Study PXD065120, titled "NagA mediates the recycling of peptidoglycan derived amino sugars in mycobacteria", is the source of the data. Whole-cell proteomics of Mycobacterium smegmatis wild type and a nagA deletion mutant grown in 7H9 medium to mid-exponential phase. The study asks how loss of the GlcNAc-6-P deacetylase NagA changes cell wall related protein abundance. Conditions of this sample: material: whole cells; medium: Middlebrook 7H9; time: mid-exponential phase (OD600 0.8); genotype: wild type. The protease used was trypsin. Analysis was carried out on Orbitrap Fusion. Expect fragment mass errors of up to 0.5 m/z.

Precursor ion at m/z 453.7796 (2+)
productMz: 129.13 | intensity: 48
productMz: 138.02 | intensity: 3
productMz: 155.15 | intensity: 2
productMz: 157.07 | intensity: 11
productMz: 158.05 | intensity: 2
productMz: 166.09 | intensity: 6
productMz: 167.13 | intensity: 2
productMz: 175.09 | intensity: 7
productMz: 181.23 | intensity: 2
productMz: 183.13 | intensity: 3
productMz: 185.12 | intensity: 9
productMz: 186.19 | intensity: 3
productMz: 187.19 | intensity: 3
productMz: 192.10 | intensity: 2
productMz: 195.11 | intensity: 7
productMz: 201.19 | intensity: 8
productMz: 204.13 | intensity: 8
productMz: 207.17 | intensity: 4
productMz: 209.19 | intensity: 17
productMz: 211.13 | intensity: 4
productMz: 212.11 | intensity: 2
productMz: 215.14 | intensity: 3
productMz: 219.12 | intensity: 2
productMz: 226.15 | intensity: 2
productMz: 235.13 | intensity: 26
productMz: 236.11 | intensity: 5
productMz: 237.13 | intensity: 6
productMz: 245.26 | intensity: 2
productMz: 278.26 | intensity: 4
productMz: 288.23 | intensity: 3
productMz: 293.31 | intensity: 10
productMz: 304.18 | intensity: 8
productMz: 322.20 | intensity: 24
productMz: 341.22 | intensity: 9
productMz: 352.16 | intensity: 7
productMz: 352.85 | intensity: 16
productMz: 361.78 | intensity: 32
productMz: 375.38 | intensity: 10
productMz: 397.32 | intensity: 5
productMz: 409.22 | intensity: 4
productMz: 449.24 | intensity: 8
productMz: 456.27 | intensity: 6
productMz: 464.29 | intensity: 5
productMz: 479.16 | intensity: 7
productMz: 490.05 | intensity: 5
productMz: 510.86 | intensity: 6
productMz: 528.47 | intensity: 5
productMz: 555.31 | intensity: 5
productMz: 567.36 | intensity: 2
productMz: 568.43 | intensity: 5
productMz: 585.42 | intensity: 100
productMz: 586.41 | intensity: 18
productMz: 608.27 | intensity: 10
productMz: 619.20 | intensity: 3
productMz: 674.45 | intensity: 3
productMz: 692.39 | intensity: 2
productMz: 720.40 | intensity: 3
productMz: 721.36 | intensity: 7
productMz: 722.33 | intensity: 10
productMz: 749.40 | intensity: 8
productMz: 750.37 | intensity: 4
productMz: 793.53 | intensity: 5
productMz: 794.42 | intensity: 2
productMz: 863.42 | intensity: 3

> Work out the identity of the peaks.
175.09 is y(1), 375.38 is y(3), 585.42 is y(5), 293.31 is y(5)²⁺, 722.33 is y(6), 361.78 is y(6)²⁺, 793.53 is y(7), 185.12 is b(2), 322.20 is b(3), 567.36 is y(5)-H2O, 568.43 is y(5)-NH3, 352.85 is y(6)-H2O²⁺, 304.18 is b(3)-H2O, 157.07 is y(1)-H2O or a(2), 586.41 is y(5)+i, 794.42 is y(7)+i

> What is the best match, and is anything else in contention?
IAHPLISR [secure]